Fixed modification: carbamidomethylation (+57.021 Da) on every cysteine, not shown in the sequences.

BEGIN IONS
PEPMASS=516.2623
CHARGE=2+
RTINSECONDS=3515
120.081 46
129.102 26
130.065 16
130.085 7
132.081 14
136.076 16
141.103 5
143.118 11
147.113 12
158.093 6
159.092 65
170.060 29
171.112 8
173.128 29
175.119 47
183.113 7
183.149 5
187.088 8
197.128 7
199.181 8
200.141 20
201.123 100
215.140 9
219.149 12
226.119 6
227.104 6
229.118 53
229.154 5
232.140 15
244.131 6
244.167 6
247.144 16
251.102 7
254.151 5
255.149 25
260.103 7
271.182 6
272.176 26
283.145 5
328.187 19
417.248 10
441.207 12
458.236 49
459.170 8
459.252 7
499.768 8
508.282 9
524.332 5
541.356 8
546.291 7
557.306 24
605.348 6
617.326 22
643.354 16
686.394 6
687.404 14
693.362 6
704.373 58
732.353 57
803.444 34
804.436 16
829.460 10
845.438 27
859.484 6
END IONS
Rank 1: WLDAELER
Probability correct: 99%
Other possibilities: nothing close
Monoisotopic mass: 1030.5084 Da | Mass error: +1.6 ppm | Explained intensity: 23% | Backbone bonds with an ion: 6 of 7
Peak annotations:
  158.093 y1-NH3
  159.092 imm W
  175.119 y1
  272.176 a2
  417.248 y3
  546.291 y4
  617.326 y5
  732.353 y6
  845.438 y7

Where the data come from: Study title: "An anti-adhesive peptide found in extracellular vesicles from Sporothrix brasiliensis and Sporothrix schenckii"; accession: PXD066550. Origin (species): Sporothrix sp. The digestion used trypsin. MS2 spectra: HCD, acquired on Orbitrap Exploris 480.